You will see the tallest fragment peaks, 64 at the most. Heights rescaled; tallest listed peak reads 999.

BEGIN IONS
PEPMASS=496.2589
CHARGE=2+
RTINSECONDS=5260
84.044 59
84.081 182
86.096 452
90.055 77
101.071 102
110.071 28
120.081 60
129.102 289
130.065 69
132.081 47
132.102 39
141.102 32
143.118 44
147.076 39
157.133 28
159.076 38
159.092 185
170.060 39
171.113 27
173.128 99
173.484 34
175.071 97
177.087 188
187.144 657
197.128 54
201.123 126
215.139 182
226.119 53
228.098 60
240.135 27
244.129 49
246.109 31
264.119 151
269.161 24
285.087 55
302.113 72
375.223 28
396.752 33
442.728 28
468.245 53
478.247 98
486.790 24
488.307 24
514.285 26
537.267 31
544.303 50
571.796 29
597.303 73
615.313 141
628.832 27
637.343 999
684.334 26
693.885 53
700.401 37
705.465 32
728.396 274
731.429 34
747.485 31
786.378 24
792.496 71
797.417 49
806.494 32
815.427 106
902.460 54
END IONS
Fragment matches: 84.044 a1; 84.081 Imm-K-NH3; 86.096 Imm-L/I; 90.055 y1; 101.071 Imm-Q; 120.081 Imm-F; 159.076 y2-H2O; 177.087 y2; 197.128 a2; 246.109 y3-H2O; 264.119 y3; 442.728 b8-H2O++; 468.245 b4; 597.303 b5-H2O; 615.313 b5; 700.401 a6; 728.396 b6; 797.417 b7-H2O; 815.427 b7; 902.460 b8
Top hit: (-17.03)-QLDKFISSA
Confidence: uncertain, 60%
Could also be: EKQQTLSSA (outside chance, 25%); KDENKLSSA (outside chance, 15%)

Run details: The specimen is from Homo sapiens. The sample: run type: fraction series; strain: SK-N-MC expressing HLA-A*02:01; material: cells; health: Ewing sarcoma; treatment: interferon gamma; dose: 100 IU/mL; time: 24 h; extract: HLA class I peptides (bb7.2 immunoprecipitation); fraction: 7. Prep note: protease digestion skipped. These are HCD spectra acquired on Orbitrap Fusion.